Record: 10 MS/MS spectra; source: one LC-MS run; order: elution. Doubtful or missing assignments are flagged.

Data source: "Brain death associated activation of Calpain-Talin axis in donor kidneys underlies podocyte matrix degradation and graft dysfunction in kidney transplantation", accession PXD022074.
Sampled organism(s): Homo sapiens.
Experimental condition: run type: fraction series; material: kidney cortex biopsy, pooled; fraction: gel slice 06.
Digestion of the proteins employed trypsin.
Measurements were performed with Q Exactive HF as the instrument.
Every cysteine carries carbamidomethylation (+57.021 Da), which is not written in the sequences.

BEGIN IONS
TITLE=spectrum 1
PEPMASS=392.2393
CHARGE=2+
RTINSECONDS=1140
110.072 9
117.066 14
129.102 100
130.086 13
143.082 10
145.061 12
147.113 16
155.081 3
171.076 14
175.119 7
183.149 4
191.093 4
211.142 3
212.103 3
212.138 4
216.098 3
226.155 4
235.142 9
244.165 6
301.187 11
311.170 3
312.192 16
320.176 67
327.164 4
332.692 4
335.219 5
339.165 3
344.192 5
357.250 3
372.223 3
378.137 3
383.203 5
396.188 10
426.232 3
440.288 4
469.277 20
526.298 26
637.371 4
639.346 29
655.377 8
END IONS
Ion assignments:
m/z 147.113: y1
m/z 655.377: y7
m/z 469.277: b5
m/z 235.142: b5^2+
m/z 637.371: b7
m/z 129.102: y1-18
m/z 130.086: y1-17
m/z 212.138: b2-18
Possible peptides: {"KTPAAPAK": "65%", "NPSKPIK": "5%", "other": "30%"}
The evidence is split between these peptides.

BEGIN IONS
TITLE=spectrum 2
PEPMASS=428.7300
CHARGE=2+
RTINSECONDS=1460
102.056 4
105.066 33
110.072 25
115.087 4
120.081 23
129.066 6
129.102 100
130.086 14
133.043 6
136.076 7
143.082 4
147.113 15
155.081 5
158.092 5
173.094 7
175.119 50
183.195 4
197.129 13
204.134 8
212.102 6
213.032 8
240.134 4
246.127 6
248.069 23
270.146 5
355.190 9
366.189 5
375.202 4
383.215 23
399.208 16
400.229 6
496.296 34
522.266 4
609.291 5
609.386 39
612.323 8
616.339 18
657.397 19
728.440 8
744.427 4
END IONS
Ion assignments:
m/z 175.119: y1
m/z 383.215: y3
m/z 496.296: y4
m/z 609.386: y5
m/z 248.069: b2
m/z 158.092: y1-17
m/z 366.189: y3-17
m/z 110.072: immonium H
m/z 133.043: immonium C(cam)
Possible peptides: {"SCLLHAR": "90%"}

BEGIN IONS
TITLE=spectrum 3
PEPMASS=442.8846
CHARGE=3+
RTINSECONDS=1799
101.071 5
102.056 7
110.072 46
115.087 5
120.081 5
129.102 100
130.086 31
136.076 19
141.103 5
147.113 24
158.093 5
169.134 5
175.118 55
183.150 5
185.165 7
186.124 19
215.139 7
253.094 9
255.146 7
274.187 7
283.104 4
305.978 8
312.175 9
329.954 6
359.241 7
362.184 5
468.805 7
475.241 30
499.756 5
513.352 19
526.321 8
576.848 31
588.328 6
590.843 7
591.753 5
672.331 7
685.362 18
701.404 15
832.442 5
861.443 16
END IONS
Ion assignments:
m/z 175.118: y1
m/z 312.175: y2
m/z 475.241: y3
m/z 588.328: y4
m/z 701.404: y5
m/z 861.443: y6
m/z 499.756: y7^2+
m/z 158.093: y1-17
m/z 186.124: a2
m/z 110.072: immonium H
m/z 136.076: immonium Y
Possible peptides: {"NVDHCLLYHR": "99%"}

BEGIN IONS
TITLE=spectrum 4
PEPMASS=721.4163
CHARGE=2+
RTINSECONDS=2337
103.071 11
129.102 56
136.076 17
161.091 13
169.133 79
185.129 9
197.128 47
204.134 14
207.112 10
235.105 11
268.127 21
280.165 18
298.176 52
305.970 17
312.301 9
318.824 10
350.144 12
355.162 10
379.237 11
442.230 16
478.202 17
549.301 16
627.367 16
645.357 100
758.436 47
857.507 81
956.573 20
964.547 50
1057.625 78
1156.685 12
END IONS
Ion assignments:
m/z 204.134: y2
m/z 645.357: y6
m/z 758.436: y7
m/z 857.507: y8
m/z 956.573: y9
m/z 1057.625: y10
m/z 1156.685: y11
m/z 627.367: y12^2+
m/z 129.102: y1-18
m/z 268.127: b3-18
m/z 161.091: a2
m/z 169.133: internal PV-28
m/z 197.128: internal PV
m/z 280.165: internal TPV-18
m/z 298.176: internal TPV
m/z 442.230: internal PDTK
Possible peptides: {"STPVTVVLPDTKGK": "99%"}

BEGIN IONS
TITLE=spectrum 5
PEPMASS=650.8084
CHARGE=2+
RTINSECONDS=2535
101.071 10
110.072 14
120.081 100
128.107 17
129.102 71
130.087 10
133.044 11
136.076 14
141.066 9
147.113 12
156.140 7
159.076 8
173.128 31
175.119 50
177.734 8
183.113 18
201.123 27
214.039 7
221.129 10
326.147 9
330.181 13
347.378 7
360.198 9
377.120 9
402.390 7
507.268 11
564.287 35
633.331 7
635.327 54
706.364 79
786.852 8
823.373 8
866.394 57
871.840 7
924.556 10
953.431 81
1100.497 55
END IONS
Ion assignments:
m/z 175.119: y1
m/z 360.198: y3
m/z 507.268: y4
m/z 564.287: y5
m/z 635.327: y6
m/z 706.364: y7
m/z 866.394: y8
m/z 953.431: y9
m/z 1100.497: y10
m/z 201.123: b2
m/z 183.113: b2-18
m/z 330.181: b3-18
m/z 173.128: a2
m/z 101.071: immonium Q
m/z 120.081: immonium F
m/z 133.044: immonium C(cam)
Possible peptides: {"VTFSCAAGFGQR": "99%"}

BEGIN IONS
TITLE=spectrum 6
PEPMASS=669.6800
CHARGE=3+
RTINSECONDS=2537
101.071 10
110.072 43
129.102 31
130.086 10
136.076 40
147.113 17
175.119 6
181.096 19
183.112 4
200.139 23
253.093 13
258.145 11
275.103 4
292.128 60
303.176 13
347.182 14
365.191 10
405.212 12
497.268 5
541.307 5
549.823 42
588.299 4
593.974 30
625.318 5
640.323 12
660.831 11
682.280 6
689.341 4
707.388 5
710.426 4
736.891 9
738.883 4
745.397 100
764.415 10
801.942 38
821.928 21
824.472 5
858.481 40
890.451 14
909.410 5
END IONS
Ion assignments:
m/z 147.113: y1
m/z 549.823: y10^2+
m/z 707.388: y13^2+
m/z 764.415: y14^2+
m/z 821.928: y15^2+
m/z 890.451: y16^2+
m/z 593.974: y16^3+
m/z 365.191: b3
m/z 909.410: b8
m/z 625.318: b11^2+
m/z 689.341: b12^2+
m/z 738.883: b13^2+
m/z 129.102: y1-18
m/z 130.086: y1-17
m/z 258.145: y2-17
m/z 541.307: y10-17^2+
m/z 347.182: b3-18
m/z 200.139: a2
m/z 101.071: immonium Q
m/z 110.072: immonium H
Possible peptides: {"NLHDNLSDLRAQVAANQK": "90%"}

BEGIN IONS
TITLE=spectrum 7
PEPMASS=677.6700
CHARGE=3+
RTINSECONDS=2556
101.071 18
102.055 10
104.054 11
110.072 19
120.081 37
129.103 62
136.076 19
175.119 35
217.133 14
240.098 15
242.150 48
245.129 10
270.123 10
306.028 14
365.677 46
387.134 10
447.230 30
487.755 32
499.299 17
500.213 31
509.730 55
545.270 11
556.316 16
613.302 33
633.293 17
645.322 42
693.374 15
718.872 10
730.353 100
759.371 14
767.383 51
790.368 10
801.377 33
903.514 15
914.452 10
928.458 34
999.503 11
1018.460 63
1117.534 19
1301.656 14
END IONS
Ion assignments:
m/z 175.119: y1
m/z 447.230: y5
m/z 633.293: y7
m/z 730.353: y8
m/z 365.677: y8^2+
m/z 801.377: y9
m/z 914.452: y10
m/z 1018.460: b9
m/z 509.730: b9^2+
m/z 1117.534: b10
m/z 1301.656: b12
m/z 101.071: immonium Q
m/z 102.055: immonium E
m/z 120.081: immonium F
Possible peptides: {"VAERDGFQDVLAPGEGSAGR": "90%"}

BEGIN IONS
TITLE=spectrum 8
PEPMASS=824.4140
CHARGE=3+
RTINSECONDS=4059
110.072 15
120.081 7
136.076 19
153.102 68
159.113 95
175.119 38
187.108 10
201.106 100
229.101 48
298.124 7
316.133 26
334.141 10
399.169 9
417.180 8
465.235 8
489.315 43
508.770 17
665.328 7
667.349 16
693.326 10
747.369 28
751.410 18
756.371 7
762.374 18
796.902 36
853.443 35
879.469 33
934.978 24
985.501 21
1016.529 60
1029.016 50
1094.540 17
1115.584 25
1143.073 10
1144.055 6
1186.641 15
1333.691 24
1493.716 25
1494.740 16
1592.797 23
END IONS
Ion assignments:
m/z 175.119: y1
m/z 489.315: y4
m/z 751.410: y6
m/z 879.469: y7
m/z 1016.529: y8
m/z 508.770: y8^2+
m/z 1115.584: y9
m/z 1186.641: y10
m/z 1333.691: y11
m/z 667.349: y11^2+
m/z 1493.716: y12
m/z 747.369: y12^2+
m/z 1592.797: y13
m/z 796.902: y13^2+
m/z 853.443: y14^2+
m/z 934.978: y15^2+
m/z 985.501: y16^2+
m/z 1029.016: y17^2+
m/z 1094.540: y18^2+
m/z 1143.073: y19^2+
m/z 762.374: y19^3+
m/z 187.108: b2
m/z 159.113: a2
m/z 201.106: internal PM-28
m/z 229.101: internal PM
m/z 298.124: internal PMS-18
m/z 316.133: internal PMS
m/z 417.180: internal PMST
m/z 465.235: internal STYL
m/z 693.326: internal PMSTYL
m/z 110.072: immonium H
m/z 120.081: immonium F
m/z 136.076: immonium Y
Possible peptides: {"SVPMSTYLVCFAVHQFDSVKR": "99%"}

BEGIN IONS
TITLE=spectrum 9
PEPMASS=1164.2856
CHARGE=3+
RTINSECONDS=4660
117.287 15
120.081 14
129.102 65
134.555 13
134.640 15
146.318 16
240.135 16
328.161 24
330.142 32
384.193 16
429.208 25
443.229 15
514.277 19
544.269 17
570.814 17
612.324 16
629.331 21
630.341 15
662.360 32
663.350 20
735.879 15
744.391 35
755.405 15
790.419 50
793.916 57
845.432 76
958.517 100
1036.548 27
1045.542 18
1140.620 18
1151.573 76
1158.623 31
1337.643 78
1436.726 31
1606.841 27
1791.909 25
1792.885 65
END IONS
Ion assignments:
m/z 662.360: y5
m/z 790.419: y6
m/z 1036.548: y8
m/z 1151.573: y9
m/z 1337.643: y10
m/z 1436.726: y11
m/z 1606.841: y13
m/z 1791.909: y15
m/z 443.229: b4
m/z 544.269: b5
m/z 845.432: b8
m/z 958.517: b9
m/z 1045.542: b10
m/z 1158.623: b11
m/z 630.341: b12^2+
m/z 744.391: b14^2+
m/z 793.916: b15^2+
m/z 129.102: y1-18
m/z 240.135: b2-17
m/z 120.081: b2-18^2+
m/z 514.277: b10-18^2+
m/z 1140.620: b11-18
m/z 570.814: b11-18^2+
m/z 735.879: b14-17^2+
m/z 328.161: internal NNV
m/z 330.142: internal TNN
m/z 429.208: internal TNNV
Possible peptides: {"KQDATSTIISITNNVIGQGLVWDFVQSNWKK": "99%"}

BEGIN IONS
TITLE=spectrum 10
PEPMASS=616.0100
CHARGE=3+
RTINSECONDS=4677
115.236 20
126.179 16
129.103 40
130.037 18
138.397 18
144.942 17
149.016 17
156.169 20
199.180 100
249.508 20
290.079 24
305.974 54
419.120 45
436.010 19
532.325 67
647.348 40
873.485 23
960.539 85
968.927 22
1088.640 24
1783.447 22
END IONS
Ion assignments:
m/z 532.325: y4
m/z 647.348: y5
m/z 960.539: y8
m/z 1088.640: y9
m/z 199.180: a2
m/z 290.079: internal CE
m/z 419.120: internal CEE
Possible peptides: {"LLCEELKSLLDFLPR": "90%"}